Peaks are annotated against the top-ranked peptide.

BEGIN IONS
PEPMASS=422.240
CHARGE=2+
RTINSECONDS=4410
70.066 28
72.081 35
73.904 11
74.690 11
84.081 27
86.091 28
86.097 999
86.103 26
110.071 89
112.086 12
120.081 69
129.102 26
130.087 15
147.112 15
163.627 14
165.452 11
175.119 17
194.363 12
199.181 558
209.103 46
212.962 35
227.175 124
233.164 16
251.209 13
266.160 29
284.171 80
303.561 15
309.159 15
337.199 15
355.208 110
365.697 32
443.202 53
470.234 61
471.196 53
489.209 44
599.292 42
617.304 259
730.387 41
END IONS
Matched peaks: 84.081 = K-NH3 immonium, 86.097 = L/I immonium, 110.071 = H immonium, 120.081 = F immonium, 129.102 = y1-H2O+, 130.087 = y1-NH3+, 147.112 = y1+, 199.181 = a2+, 209.103 = AH internal, 227.175 = b2+, 266.160 = y2-H2O+, 284.171 = y2+, 309.159 = y5++, 337.199 = y3-H2O+, 355.208 = y3+, 365.697 = y6++, 470.234 = y4+, 471.196 = FDAH internal, 599.292 = y5-H2O+, 617.304 = y5+, 730.387 = y6+
Best match: LLFDAHK [0.99]
Elemental formula: C40H62N10O10
Theoretical neutral mass: 842.4650 Da
Intensity explained: 88%
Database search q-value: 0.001
Termini: one end was not made by the enzyme

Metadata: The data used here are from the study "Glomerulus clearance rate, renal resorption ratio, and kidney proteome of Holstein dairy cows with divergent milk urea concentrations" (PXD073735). organism=Bos taurus. Protein cleavage by trypsin. Instrument | Q Exactive HF.